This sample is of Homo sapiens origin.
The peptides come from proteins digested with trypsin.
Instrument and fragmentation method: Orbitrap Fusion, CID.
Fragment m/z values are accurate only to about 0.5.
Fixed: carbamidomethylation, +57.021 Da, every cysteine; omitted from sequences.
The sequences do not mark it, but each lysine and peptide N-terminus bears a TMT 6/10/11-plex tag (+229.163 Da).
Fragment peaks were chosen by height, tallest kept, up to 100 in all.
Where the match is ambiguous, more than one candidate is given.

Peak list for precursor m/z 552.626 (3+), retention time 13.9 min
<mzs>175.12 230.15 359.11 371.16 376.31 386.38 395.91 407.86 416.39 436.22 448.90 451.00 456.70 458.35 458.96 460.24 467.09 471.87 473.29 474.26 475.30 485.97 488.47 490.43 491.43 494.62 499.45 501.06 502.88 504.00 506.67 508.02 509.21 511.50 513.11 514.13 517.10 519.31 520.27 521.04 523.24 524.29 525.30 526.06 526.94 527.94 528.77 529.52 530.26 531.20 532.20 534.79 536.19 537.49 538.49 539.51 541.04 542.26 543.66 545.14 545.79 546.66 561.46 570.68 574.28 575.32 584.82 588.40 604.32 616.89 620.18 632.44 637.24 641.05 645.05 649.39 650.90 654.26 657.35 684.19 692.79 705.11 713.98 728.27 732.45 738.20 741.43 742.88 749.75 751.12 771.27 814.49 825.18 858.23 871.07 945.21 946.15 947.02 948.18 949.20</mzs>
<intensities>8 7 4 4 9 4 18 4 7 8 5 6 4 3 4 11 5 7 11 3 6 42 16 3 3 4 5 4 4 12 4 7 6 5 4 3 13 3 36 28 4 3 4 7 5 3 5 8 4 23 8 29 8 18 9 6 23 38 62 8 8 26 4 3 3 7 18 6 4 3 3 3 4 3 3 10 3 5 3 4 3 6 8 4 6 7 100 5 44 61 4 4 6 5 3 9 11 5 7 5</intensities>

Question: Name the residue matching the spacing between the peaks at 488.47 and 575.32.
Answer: Observed 86.85, residue mass 87.03, matched to serine (S).

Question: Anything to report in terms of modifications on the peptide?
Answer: No reportable modification.

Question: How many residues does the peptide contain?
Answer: A total of 10 residues.

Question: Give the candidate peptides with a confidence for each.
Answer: {"EESYSPSKDR": "98%"}

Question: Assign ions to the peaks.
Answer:
175.12 → y1
460.24 → a2 or y6++
488.47 → b2
546.66 → p-H2O+++
575.32 → b3
584.82 → y8++
649.39 → y9++
741.43 → b9++

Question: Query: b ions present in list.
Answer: b2, b3 and b9.

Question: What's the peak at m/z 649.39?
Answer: Peak m/z 649.39 -> y9++: the last 9 residues (ESYSPSKDR), charge 2+.

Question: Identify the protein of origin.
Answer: Remodeling and spacing factor 1 (RSF1, Q96T23), residues 469 to 478.